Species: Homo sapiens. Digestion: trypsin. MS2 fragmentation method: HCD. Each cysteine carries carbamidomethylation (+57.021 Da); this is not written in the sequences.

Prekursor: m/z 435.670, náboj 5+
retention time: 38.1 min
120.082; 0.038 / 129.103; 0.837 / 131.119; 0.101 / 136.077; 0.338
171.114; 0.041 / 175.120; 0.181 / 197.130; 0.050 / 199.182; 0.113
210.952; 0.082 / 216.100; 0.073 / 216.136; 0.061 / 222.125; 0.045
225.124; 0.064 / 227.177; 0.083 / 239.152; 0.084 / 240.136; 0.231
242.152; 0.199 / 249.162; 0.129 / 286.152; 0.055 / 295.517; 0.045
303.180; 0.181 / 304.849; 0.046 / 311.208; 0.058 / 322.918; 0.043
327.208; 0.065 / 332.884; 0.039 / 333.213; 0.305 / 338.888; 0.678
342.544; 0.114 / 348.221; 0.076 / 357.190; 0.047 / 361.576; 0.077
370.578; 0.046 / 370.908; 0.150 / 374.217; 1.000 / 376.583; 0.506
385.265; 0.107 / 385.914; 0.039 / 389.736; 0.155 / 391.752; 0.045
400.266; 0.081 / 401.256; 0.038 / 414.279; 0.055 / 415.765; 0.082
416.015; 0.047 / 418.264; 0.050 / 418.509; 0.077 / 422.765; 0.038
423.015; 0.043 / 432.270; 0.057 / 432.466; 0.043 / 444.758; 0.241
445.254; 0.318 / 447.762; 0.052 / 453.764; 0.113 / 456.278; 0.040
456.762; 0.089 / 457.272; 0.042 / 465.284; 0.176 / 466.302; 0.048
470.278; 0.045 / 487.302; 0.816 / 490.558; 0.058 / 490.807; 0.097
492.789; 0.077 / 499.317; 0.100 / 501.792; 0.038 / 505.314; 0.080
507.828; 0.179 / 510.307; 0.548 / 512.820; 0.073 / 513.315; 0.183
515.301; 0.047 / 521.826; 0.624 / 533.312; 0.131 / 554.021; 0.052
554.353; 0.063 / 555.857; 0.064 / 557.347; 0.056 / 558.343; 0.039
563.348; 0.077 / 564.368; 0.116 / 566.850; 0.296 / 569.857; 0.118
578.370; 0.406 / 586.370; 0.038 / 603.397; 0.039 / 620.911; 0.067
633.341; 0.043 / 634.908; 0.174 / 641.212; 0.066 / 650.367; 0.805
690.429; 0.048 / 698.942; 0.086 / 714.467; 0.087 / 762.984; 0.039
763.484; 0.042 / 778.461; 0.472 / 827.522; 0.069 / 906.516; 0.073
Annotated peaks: y1 (175.12) | y2 (303.18) | y3 (374.22) | y4 (487.30) | y5 (650.37) | y6 (778.46) | y6²⁺ (389.74) | y7 (906.52) | y7²⁺ (453.76) | y8²⁺ (510.31) | y9²⁺ (566.85) | y17⁵⁺ (418.26) | b2 (216.14) | b5 (586.37) | b6 (714.47) | b7²⁺ (401.26) | b8²⁺ (465.28) | b9²⁺ (521.83) | b9³⁺ (348.22) | b10²⁺ (578.37) | b10³⁺ (385.91) | b11²⁺ (634.91) | b12²⁺ (698.94) | b12³⁺ (466.30) | b13²⁺ (762.98) | b14³⁺ (563.35) | y2-NH3 (286.15) | y3-NH3 (357.19) | y4-NH3 (470.28) | y5-NH3 (633.34) | y7-NH3²⁺ (445.25) | y8-NH3²⁺ (501.79) | y9-NH3²⁺ (558.34) | b8-H2O²⁺ (456.28) | b9-H2O²⁺ (512.82) | b9-NH3²⁺ (513.32) | b10-NH3²⁺ (569.86) | b12-NH3²⁺ (690.43) | precursor-NH3⁵⁺ (432.27) | int LL-CO (199.18) | int SQ (216.10) | int LL (227.18) | int QL (242.15) | int LQKY (533.31) | Y immonium (136.08) | precursor-NH3⁵⁺ 13C (432.47) | b13²⁺ 13C (763.48)
Assignment: SKTRLKSQLLLQKYIAQR, 99%
Matched intensity: 59%
Backbone bonds with an ion: 15 of 17
Source protein: Myosin light chain kinase 3 (MYLK3, Q32MK0)
Position in protein: 780-797
Taxon: Homo sapiens
Precursor neutral mass: 2173.314 Da